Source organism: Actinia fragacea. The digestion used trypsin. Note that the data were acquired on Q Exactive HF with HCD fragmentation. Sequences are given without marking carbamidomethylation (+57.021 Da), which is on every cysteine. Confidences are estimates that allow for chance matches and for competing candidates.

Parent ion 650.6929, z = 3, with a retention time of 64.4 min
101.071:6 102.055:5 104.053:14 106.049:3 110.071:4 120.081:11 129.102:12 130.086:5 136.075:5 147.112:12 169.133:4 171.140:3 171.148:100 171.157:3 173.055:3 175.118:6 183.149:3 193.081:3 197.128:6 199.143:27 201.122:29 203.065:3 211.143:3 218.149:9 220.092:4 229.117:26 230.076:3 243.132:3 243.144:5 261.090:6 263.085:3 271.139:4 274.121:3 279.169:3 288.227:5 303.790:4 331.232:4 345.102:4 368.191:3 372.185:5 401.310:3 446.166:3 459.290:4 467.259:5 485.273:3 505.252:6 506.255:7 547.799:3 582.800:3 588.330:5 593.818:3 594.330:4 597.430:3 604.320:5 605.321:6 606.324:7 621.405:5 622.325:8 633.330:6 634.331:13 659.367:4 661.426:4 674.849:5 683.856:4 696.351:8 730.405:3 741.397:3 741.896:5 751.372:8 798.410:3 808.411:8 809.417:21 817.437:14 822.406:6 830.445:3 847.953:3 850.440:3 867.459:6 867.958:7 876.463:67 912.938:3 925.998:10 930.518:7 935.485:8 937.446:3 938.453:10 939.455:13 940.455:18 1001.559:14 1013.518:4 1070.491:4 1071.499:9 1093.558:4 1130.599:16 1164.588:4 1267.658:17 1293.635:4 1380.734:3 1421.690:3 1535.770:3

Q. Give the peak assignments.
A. 171.148 a2+; 876.463 y18++; 201.122 y2-NH3+; 199.143 b2+; 1267.658 y12+; 1130.599 y11+; 817.437 y8+; 1001.559 y10+; 634.331 y12++; 147.112 y1+; 129.102 y1-H2O+; 925.998 y19++; 218.149 y2+; 867.958 y18-NH3++; 930.518 y9+; 101.071 immonium Q; 867.459 y18-H2O++; 130.086 y1-NH3+; 741.896 y14++ isotope; 102.055 immonium E; 588.330 y5+; 659.367 y6+; 271.139 int VGGG; 110.071 immonium H; 459.290 y4+; 331.232 y3+; 741.397 y14++; 847.953 y17++; 730.405 y7+; 1380.734 y13+

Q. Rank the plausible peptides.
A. VVGGGVTLHEALSAAEQLAK - confident, 99%

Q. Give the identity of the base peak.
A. For m/z 171.148, the assignment is a2+: the first 2 residues (VV), charge 1+, minus CO.

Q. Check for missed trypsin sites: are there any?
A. Count: 0.

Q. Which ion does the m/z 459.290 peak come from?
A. m/z 459.290 is y4+: the last 4 residues (QLAK), charge 1+.